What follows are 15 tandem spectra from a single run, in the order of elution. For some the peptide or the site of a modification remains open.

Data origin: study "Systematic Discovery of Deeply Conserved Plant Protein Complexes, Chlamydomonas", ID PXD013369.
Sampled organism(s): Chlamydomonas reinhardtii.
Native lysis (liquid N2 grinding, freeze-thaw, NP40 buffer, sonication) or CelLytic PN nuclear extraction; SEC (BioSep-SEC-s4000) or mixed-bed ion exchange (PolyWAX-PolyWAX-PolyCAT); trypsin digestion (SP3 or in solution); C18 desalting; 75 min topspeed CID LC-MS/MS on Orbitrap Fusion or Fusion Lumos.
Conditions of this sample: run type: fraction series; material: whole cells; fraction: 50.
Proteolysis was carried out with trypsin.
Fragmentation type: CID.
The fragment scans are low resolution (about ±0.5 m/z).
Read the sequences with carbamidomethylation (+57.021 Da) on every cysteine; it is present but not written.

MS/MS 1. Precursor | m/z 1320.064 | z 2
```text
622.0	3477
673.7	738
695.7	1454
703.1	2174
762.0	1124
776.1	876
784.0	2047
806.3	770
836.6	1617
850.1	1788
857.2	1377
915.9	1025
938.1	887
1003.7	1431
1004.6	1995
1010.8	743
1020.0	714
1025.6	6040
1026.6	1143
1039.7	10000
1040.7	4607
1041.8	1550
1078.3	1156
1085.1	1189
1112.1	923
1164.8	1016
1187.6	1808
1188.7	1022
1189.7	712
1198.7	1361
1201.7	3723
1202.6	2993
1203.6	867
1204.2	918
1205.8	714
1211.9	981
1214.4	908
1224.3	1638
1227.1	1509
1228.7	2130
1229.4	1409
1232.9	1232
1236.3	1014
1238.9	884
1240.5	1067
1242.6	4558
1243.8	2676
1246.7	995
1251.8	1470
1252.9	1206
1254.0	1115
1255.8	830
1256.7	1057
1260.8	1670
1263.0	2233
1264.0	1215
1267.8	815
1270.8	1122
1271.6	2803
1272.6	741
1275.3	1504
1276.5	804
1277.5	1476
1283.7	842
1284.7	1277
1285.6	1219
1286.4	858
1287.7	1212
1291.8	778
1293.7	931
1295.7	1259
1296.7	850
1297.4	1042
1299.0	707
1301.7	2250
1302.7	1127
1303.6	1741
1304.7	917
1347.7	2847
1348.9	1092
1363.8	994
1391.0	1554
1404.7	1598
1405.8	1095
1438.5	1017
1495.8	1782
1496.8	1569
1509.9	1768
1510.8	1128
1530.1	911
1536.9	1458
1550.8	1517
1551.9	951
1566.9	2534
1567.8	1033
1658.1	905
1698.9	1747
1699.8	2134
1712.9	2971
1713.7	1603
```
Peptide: no reliable match

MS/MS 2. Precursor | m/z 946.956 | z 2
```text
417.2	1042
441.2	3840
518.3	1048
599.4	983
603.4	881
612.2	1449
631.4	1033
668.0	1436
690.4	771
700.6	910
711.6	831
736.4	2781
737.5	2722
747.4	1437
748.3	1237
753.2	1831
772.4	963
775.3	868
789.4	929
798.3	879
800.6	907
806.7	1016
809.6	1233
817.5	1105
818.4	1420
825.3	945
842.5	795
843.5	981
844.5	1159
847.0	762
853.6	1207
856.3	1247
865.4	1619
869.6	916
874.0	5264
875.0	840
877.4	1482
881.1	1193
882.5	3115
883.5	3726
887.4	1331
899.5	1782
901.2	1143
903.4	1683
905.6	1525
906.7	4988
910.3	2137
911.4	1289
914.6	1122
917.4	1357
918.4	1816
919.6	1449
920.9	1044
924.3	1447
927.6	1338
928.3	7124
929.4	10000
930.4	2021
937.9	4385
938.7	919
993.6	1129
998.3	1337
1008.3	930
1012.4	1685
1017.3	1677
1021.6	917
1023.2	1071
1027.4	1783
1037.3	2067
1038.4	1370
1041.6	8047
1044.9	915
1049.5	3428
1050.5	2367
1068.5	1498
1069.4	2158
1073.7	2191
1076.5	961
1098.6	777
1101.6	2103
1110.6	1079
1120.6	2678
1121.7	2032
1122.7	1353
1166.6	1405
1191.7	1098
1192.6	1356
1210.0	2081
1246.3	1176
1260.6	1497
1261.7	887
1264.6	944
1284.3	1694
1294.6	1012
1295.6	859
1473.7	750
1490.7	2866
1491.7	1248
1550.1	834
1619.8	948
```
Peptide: no confident match

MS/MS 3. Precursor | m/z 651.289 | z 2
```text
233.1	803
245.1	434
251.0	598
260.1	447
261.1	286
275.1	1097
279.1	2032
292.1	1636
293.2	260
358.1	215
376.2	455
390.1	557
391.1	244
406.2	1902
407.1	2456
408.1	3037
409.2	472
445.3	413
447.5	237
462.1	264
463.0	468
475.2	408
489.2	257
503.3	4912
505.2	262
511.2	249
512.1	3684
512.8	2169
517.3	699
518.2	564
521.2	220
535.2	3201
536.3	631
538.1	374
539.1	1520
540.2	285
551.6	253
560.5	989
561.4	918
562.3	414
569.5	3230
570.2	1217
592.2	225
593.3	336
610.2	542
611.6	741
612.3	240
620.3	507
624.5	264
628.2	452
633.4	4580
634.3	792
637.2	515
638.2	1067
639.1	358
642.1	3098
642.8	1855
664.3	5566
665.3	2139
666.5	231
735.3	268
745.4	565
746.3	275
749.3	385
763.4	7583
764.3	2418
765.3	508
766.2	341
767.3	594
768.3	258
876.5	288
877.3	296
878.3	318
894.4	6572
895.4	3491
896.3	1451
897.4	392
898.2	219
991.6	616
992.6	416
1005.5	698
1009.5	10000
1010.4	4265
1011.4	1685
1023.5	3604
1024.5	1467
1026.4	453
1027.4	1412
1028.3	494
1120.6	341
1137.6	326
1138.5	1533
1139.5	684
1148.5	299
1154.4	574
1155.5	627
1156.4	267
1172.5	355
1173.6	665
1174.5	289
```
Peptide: YDEMVEEMKK [near certain]
Fragment assignments: {"251.0": "a2", "275.1": "y2", "279.1": "b2", "390.1": "b3-H2O", "406.2": "y3", "408.1": "b3", "409.2": "b3 13C", "511.2": "a4", "512.1": "y8^2+", "517.3": "y4-H2O", "521.2": "b4-H2O", "535.2": "y4", "536.3": "y4 13C", "539.1": "b4", "540.2": "b4 13C", "570.2": "y9^2+", "610.2": "a5", "638.2": "b5", "639.1": "b5 13C", "642.1": "parent-H2O^2+", "664.3": "y5", "665.3": "y5 13C", "745.4": "y6-H2O", "749.3": "b6-H2O", "763.4": "y6", "764.3": "y6 13C", "767.3": "b6", "768.3": "b6 13C", "876.5": "y7-H2O", "878.3": "b7-H2O", "894.4": "y7", "895.4": "y7 13C", "896.3": "b7", "897.4": "b7 13C", "1005.5": "y8-H2O", "1023.5": "y8", "1024.5": "y8 13C", "1027.4": "b8", "1028.3": "b8 13C", "1138.5": "y9", "1139.5": "y9 13C", "1155.5": "b9", "1156.4": "b9 13C"}

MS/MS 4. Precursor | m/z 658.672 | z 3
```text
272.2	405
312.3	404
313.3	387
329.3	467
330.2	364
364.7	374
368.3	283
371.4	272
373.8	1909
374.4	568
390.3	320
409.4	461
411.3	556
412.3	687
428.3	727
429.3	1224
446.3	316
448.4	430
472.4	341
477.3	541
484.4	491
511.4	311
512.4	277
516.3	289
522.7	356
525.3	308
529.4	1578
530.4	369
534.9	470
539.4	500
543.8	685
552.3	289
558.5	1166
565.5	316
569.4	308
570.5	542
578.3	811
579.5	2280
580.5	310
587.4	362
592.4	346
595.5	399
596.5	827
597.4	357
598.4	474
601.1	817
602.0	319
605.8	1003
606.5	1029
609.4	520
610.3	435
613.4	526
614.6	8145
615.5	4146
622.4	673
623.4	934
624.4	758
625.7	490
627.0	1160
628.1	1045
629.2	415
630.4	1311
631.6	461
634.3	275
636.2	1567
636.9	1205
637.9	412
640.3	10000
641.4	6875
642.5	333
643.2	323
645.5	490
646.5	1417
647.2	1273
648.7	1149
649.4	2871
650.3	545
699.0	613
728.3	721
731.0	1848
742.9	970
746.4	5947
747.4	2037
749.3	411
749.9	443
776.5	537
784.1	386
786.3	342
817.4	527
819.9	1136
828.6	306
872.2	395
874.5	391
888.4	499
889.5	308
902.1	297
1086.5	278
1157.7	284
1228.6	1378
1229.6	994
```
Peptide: LLAAYHGTSTAAAPATSASGR [near certain]
Fragment assignments: {"373.8": "y8^2+", "390.3": "y4", "477.3": "y5", "578.3": "y6", "579.5": "b12^2+", "605.8": "b13-H2O^2+", "614.6": "b13^2+", "649.4": "y7", "650.3": "y7 13C", "746.4": "y8", "747.4": "y8 13C", "817.4": "y9", "874.5": "y19^2+", "888.4": "y10", "889.5": "y10 13C", "1086.5": "b11", "1157.7": "b12", "1228.6": "b13", "1229.6": "b13 13C"}

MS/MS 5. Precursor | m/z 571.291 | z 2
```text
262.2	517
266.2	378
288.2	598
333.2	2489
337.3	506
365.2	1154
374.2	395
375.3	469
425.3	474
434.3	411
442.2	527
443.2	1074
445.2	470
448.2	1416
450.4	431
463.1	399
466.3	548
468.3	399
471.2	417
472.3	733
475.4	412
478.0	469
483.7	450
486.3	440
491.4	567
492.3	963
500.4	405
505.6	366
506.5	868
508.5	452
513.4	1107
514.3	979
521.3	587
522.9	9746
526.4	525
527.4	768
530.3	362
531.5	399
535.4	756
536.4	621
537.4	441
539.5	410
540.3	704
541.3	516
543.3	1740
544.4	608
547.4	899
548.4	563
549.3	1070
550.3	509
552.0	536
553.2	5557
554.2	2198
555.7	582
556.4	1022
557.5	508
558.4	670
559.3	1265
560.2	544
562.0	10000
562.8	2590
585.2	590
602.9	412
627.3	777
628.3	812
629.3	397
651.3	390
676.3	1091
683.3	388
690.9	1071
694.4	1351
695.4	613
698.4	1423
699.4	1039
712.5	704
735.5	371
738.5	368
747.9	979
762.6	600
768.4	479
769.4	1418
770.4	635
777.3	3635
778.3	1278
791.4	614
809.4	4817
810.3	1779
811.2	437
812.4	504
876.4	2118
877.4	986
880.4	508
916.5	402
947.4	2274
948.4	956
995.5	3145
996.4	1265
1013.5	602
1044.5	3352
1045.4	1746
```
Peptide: NWAAAPTPASR [toss-up]
Fragment assignments: {"262.2": "y2", "333.2": "y3", "425.3": "b4-H2O", "443.2": "b4", "562.0": "parent-H2O^2+", "628.3": "y6", "629.3": "y6 13C", "694.4": "b7-H2O", "712.5": "b7", "791.4": "b8-H2O", "809.4": "b8", "810.3": "b8 13C", "880.4": "b9"}

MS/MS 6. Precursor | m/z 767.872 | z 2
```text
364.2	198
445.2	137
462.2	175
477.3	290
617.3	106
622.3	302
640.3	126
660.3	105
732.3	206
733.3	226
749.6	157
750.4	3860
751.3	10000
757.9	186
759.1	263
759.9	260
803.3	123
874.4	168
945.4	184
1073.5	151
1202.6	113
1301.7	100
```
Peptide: unidentified

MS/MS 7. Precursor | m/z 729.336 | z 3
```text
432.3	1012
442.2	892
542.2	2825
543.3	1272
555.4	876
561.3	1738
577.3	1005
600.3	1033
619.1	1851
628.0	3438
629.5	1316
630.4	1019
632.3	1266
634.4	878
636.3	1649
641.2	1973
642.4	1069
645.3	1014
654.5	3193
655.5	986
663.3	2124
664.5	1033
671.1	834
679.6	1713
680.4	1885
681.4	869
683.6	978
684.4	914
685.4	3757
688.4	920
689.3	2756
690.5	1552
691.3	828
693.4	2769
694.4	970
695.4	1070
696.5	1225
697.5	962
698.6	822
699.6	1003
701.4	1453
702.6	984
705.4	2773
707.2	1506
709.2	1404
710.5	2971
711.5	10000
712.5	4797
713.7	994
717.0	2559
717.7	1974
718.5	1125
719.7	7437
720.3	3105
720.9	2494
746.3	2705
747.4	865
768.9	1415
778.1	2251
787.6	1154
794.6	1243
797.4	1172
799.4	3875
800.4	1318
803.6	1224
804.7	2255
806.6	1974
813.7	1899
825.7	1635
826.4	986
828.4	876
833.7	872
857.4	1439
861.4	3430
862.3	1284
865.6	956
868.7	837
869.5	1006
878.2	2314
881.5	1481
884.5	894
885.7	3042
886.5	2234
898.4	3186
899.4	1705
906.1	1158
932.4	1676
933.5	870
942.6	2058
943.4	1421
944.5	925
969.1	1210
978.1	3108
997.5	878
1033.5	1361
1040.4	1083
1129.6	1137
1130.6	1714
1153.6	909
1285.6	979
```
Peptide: GNTEHSEVSVLTADGGAEEAGR [near certain]
Fragment assignments: {"432.3": "y4", "561.3": "y5", "577.3": "b11^2+", "628.0": "b12^2+", "632.3": "y6", "654.5": "b13-H2O^2+", "663.3": "b13^2+", "689.3": "y7", "690.5": "y7 13C", "746.3": "y8", "747.4": "y8 13C", "778.1": "b16^2+", "813.7": "b17^2+", "861.4": "y9", "862.3": "y9 13C", "878.2": "b18^2+", "932.4": "y10", "933.5": "y10 13C", "942.6": "b19^2+", "978.1": "b20^2+", "1033.5": "y11", "1040.4": "b10", "1153.6": "b11"}

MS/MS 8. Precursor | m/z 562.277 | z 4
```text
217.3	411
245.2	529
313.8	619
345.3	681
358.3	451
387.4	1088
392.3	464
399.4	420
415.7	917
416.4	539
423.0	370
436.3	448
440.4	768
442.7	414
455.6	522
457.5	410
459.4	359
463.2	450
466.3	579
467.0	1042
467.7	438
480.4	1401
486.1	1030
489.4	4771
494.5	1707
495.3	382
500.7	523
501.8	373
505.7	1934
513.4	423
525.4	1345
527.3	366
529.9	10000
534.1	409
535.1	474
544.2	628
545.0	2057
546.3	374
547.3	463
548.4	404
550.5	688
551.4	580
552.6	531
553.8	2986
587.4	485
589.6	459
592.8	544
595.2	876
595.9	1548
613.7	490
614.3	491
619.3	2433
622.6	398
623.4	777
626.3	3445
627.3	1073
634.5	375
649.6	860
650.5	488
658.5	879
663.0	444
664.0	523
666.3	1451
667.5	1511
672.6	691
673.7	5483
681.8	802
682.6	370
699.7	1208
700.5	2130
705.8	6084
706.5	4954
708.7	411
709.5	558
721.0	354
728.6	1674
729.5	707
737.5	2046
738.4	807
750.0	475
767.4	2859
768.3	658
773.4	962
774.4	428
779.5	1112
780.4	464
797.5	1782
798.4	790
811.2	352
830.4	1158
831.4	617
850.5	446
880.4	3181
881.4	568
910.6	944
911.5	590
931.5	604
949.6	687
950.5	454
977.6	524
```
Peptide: MPYAGRPPMAATATGFGEVHGK [near certain]
Fragment assignments: {"387.4": "b7^2+ or y7^2+", "463.2": "b4", "619.3": "y19^3+", "626.3": "y6", "627.3": "y6 13C", "658.5": "b13^2+ or b6-H2O", "673.7": "y20^3+", "681.8": "b20^3+", "705.8": "y21^3+", "737.5": "b15^2+ or y15^2+", "773.4": "y7 or b7", "830.4": "y8", "831.4": "y8 13C", "931.5": "y9"}

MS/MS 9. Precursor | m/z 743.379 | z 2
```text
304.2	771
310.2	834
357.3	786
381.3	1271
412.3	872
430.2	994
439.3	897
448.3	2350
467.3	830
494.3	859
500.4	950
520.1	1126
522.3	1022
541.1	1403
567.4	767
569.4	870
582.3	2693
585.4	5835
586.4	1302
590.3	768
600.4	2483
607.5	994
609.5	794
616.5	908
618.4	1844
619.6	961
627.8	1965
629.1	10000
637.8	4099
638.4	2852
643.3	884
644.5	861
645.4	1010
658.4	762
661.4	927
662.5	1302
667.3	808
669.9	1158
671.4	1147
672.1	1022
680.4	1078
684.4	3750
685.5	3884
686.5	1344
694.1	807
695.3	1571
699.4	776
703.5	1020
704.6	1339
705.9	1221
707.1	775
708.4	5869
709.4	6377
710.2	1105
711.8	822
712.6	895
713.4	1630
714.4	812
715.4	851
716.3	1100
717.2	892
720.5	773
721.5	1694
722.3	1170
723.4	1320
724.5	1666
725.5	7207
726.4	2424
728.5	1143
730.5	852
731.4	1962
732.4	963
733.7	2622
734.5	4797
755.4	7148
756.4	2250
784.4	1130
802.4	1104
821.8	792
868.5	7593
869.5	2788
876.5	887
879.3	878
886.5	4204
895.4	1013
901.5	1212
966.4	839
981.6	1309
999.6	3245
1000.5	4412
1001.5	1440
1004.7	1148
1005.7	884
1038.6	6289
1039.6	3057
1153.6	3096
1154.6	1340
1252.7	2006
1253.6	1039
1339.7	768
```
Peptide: no confident match

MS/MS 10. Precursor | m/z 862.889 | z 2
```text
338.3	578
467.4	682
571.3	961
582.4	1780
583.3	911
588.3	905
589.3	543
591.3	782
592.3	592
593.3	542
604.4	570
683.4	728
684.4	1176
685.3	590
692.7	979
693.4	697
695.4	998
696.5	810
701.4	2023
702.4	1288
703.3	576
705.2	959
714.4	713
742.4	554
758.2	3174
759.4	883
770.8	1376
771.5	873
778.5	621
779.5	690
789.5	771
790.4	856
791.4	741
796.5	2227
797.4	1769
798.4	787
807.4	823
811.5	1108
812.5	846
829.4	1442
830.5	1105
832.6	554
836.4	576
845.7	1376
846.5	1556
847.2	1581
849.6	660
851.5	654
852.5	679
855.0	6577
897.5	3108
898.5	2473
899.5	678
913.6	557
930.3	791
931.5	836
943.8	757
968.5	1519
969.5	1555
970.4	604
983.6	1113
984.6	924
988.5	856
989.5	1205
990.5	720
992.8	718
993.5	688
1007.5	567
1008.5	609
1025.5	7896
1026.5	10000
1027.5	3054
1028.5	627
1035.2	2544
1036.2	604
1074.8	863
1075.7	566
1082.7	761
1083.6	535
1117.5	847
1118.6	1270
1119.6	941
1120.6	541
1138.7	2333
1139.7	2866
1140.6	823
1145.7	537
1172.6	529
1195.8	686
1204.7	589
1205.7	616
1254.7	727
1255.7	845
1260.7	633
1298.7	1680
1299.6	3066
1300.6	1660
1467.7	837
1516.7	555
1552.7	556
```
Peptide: not identified

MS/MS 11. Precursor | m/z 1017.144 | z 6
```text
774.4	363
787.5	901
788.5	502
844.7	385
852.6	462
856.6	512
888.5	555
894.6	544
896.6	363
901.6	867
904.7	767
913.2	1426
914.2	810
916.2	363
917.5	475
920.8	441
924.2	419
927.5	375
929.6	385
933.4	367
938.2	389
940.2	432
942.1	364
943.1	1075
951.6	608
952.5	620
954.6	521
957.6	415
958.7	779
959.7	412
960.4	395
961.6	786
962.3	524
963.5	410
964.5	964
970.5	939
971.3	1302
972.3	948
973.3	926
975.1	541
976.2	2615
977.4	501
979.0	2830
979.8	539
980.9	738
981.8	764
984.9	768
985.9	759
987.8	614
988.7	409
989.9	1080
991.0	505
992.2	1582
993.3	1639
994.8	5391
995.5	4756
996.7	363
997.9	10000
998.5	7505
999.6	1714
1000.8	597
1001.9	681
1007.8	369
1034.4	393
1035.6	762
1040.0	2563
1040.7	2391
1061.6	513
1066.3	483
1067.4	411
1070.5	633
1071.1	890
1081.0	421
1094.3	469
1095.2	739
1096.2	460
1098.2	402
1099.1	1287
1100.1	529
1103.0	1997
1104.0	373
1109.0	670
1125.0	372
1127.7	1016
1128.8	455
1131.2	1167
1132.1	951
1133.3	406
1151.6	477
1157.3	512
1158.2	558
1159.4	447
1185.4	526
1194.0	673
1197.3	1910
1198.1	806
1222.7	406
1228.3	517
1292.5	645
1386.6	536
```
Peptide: no confident match

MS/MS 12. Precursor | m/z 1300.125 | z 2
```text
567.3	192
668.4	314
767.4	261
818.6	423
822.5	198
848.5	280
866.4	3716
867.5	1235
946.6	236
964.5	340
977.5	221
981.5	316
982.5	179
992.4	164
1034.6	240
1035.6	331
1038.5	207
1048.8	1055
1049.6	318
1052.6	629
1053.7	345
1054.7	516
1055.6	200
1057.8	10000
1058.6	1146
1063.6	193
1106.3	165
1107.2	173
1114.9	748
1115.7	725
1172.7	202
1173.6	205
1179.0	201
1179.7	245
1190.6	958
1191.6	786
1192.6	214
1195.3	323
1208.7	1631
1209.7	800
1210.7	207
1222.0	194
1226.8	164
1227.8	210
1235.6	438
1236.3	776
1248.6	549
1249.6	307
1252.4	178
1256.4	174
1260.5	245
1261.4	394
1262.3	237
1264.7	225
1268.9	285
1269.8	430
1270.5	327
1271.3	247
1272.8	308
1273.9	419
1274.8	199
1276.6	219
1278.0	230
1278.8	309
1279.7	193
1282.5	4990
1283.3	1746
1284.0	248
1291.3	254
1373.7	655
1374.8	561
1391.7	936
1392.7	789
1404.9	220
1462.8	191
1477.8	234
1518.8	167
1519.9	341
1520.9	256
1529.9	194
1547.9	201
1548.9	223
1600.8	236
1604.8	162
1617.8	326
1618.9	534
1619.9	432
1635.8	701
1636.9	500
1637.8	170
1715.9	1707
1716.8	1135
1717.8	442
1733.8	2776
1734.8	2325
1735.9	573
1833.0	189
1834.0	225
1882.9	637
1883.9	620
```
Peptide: ELKDMFAEVGGVDRADVVTGYDGR [near certain]
Fragment assignments: {"567.3": "y5", "668.4": "y6", "767.4": "y7", "848.5": "y8-H2O", "866.4": "y8", "867.5": "y8 13C", "946.6": "b8-H2O", "981.5": "y9", "982.5": "y9 13C", "1034.6": "y10-H2O", "1048.8": "y20-H2O^2+", "1052.6": "y10", "1053.7": "y10 13C", "1057.8": "y20^2+", "1063.6": "b9", "1190.6": "y11-H2O", "1208.7": "y11", "1209.7": "y11 13C", "1235.6": "y23^2+", "1248.6": "a12", "1276.6": "b12", "1373.7": "b13-H2O", "1391.7": "b13", "1392.7": "b13 13C", "1547.9": "b14", "1548.9": "b14 13C", "1600.8": "b15-H2O", "1617.8": "y16-H2O", "1635.8": "y16", "1636.9": "y16 13C", "1715.9": "b16-H2O", "1733.8": "b16", "1734.8": "b16 13C", "1833.0": "b17", "1834.0": "b17 13C"}

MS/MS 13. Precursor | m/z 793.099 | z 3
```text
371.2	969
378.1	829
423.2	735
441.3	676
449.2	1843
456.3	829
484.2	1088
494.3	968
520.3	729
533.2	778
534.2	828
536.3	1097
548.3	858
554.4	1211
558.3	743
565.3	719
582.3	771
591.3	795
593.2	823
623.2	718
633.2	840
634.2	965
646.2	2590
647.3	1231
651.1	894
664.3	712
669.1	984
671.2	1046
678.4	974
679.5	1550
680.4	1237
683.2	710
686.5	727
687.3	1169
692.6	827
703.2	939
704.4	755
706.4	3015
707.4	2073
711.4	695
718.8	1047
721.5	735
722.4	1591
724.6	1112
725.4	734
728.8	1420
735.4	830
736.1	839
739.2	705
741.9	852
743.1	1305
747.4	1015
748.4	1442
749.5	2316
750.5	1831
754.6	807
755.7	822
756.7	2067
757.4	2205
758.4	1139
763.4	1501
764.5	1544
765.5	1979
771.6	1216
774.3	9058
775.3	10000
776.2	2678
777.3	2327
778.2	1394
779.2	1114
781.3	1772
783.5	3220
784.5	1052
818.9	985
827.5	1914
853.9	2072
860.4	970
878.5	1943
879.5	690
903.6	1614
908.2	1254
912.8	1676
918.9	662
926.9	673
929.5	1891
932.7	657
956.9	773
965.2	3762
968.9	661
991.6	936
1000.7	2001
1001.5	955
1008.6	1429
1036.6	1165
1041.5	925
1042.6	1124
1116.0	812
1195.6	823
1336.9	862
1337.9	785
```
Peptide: LLTLLGLQGVSVAAYTADAAAACK [near certain]
Fragment assignments: {"378.1": "y3", "423.2": "b4-H2O", "441.3": "b4", "449.2": "y4", "520.3": "y5", "536.3": "b5-H2O", "554.4": "b5", "591.3": "y6", "669.1": "b14^2+", "706.4": "y7", "724.6": "b7", "763.4": "y16^2+", "827.5": "y17^2+ or b17-H2O^2+", "878.5": "y9", "879.5": "y9 13C", "912.8": "y19^2+", "929.5": "b19^2+", "965.2": "b20^2+", "968.9": "y20^2+", "991.6": "b10-NH3 or b21-H2O^2+", "1000.7": "b21^2+", "1008.6": "b10", "1041.5": "y10", "1336.9": "b14", "1337.9": "b14 13C"}

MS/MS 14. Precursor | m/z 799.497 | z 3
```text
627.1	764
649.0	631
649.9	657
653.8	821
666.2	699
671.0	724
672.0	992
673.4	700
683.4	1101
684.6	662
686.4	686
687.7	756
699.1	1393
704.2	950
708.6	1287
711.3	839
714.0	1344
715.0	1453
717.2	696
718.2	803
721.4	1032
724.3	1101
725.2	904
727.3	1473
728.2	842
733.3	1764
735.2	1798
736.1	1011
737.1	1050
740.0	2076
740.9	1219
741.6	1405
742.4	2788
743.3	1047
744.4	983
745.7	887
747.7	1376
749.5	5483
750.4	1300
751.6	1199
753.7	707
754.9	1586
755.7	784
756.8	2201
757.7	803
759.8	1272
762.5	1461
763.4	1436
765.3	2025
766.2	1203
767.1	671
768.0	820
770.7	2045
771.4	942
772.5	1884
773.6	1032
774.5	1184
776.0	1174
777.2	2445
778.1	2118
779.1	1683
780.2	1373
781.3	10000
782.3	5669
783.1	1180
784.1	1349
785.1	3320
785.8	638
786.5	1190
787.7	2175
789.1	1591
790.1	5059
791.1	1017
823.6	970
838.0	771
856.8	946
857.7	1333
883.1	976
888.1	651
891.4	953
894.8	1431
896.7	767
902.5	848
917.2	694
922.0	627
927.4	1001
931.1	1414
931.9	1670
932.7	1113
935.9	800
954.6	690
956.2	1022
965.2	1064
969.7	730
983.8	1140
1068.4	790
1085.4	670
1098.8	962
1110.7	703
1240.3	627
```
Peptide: unassigned

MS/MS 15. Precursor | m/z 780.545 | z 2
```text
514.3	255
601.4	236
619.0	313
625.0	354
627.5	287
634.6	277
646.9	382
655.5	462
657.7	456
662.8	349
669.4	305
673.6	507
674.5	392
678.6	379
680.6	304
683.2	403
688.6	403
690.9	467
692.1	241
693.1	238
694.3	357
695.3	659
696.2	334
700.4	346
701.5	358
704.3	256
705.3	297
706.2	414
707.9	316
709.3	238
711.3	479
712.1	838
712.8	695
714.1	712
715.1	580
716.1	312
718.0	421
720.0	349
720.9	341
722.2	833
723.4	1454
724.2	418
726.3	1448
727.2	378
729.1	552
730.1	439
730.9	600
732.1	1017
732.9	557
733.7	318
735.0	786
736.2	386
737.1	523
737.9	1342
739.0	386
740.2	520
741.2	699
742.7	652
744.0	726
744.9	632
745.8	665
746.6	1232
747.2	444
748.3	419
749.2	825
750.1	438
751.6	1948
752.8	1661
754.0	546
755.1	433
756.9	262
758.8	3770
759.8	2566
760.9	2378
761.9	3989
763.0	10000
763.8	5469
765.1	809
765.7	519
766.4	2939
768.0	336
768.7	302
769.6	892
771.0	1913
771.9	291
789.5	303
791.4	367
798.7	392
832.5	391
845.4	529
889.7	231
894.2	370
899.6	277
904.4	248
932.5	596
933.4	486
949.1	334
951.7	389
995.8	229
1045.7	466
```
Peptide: no peptide assigned